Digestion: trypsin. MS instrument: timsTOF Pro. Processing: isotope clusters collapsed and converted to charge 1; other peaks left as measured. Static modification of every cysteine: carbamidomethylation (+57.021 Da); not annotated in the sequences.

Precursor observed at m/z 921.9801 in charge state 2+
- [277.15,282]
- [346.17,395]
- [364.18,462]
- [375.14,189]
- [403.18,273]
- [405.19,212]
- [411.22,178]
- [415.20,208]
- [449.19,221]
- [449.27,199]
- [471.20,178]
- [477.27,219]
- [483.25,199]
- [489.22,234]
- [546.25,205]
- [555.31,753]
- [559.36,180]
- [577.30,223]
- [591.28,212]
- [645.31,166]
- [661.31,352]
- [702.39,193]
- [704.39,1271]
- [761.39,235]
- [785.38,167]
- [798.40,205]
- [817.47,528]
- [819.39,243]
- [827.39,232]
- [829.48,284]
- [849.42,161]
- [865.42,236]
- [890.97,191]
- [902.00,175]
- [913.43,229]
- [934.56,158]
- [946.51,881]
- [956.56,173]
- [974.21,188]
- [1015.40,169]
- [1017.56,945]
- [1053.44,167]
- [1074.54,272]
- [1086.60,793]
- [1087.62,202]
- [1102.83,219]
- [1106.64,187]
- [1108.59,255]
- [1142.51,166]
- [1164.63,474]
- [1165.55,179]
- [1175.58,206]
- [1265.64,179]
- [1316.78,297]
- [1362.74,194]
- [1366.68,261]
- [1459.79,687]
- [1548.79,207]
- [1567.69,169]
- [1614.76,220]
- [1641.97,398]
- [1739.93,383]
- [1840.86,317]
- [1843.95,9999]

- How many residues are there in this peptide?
  Residues: 16.

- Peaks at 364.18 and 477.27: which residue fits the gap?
  That is a gap of 113.09, so it matches leucine or isoleucine (L/I) (residue mass 113.08).

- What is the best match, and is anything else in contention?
  LYSLSDFAELPYSPLK
Confidence: near certain
Other candidates: none

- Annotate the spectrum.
  b2 (277.15) | b3-H2O (346.17) | b3 (364.18) | SLSD internal (403.18) | AELP internal (411.22) | a4 (449.27) | b4 (477.27) | b6-H2O (661.31) | y6 (704.39) | y7 (817.47) | y15^2 (865.42) | y8 (946.51) | y9 (1017.56) | y10 (1164.63) | y12 (1366.68) | y14-H2O (1548.79)

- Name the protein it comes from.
  WD repeat, SAM and U-box domain-containing protein 1 (Wdsub1, Q9D0I6), residues 36 to 51.